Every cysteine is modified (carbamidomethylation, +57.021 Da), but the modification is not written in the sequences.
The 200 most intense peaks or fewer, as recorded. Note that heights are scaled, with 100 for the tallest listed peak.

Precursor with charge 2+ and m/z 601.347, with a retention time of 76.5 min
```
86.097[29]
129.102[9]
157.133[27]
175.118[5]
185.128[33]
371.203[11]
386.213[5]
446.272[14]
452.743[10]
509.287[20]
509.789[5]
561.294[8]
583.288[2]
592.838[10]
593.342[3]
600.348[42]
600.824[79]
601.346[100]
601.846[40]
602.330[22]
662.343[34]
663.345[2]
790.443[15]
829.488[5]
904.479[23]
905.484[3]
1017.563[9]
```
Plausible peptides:
#1 ALLNKTDLSAR (high)
Modified residues: none | Chemical formula: C51H92N16O17 | Backbone bonds with an ion: 7 of 10 | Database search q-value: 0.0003 | Protein's organism: Pseudomonas putida | Observed mass: 1200.679 Da | Stretches of unproven order: A1-L2, L8-A10
Marked peaks: y1 = 175.12, y4 = 446.27, y5 = 561.29, y6 = 662.34, y7 = 790.44, y8 = 904.48, y8++ = 452.74, y9 = 1017.56, y9++ = 509.29, b2 = 185.13, a2 = 157.13, precursor-NH3++ = 592.84, precursor++ = 601.35, imm. L/I = 86.10, y9++ isotope = 509.79, precursor-NH3++ isotope = 593.34, precursor++ isotope = 601.85, y6 isotope = 663.35, y8 isotope = 905.48

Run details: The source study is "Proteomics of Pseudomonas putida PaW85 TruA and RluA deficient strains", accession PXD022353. The sample was prepared from Pseudomonas putida KT2440. Sample conditions: strain: PaW85 (KT2440 isogenic); material: whole cells; genotype: rluA deletion; medium: M9 glucose + casamino acids; time: mid-log phase. Protein digestion was performed with trypsin. Data acquired on LTQ Orbitrap XL.